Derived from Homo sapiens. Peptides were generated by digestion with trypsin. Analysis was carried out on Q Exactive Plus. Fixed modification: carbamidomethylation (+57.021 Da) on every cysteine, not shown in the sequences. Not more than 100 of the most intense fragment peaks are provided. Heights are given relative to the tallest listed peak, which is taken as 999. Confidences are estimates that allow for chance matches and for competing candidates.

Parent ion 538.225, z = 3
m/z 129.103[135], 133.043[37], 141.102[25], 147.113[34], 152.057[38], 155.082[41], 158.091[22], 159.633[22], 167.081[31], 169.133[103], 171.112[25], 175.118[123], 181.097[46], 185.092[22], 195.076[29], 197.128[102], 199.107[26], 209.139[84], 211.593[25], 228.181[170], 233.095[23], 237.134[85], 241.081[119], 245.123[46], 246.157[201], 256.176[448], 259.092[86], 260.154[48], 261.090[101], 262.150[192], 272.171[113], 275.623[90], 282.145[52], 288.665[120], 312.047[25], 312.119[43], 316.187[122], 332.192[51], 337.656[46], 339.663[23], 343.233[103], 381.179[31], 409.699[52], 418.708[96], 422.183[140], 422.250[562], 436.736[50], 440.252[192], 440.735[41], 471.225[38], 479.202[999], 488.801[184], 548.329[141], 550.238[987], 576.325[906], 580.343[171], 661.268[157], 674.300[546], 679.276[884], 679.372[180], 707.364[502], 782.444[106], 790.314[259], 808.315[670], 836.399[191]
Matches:
#1 RVPS[Phospho]PGMEEAGCSR 99%
Formula: C60H102N21O25PS2; Calculated monoisotopic mass: 1611.6535 Da; Share of listed intensity explained: 78%; Bond coverage: 9 of 13; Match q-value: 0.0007; Protein match: BRCA1-A complex subunit RAP80 (UIMC1, Q96RL1); Location: 650-663; Order not fixed by the main ion series: R1-V2, P3-G6
Peak identities: immonium C(cam) (133.043); PG internal (155.082); y1-NH3 (158.091); VP-CO internal (169.133); y1 (175.118); VP internal (197.128); y3^2 (211.593); a2 (228.181); ME-CO internal (233.095); EE-H2O internal (241.081); y2-NH3 (245.123); b2 (256.176); EE internal (259.092); b5-H3PO4^2 (260.154); ME internal (261.090); y2 (262.150); y5^2 (275.623); b6-H3PO4^2 (288.665); b6^2 (337.656); b8-H3PO4^2 (418.708); y3 (422.183); b4-H3PO4 (422.250); y4 (479.202); y5 (550.238); b6-H3PO4 (576.325); y6-H2O (661.268); b6 (674.300); y6 (679.276); b7-H3PO4 (707.364); y7-H2O (790.314); y7 (808.315); b8-H3PO4 (836.399)